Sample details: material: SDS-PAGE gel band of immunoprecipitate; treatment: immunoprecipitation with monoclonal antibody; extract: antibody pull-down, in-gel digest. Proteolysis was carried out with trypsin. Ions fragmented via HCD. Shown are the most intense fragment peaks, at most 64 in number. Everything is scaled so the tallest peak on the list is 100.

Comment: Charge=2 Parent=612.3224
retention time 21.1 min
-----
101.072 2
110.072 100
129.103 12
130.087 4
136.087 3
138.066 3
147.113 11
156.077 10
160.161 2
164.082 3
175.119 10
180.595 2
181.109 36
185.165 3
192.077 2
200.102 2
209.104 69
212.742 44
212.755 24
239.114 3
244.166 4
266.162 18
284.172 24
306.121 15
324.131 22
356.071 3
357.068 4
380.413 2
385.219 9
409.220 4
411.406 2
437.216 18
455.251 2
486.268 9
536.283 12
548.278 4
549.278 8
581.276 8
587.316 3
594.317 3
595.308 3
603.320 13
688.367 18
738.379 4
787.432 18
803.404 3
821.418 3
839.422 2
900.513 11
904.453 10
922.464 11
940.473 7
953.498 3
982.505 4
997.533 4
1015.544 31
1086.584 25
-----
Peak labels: 147.113: y1; 284.172: y2; 385.219: y3; 486.268: y4; 587.316: y5; 688.367: y6; 787.432: y7; 900.513: y8; 1015.544: y9; 1086.584: y10; 209.104: b2; 324.131: b3; 437.216: b4; 536.283: b5; 738.379: b7; 839.422: b8; 940.473: b9; 129.103: y1-H2O; 130.087: y1-NH3; 266.162: y2-H2O; 997.533: y9-H2O; 306.121: b3-H2O; 821.418: b8-H2O; 922.464: b9-H2O; 181.109: a2; 409.220: a4; 603.320: precursor-H2O++; 239.114: int. TH; 110.072: H immonium
Interpretation: HADIVTTTTHK (confident)
Modified residues: none
Molecular formula: C52H86N16O18
Precursor mass error: -0.3 ppm
Order not shown by the fragments: none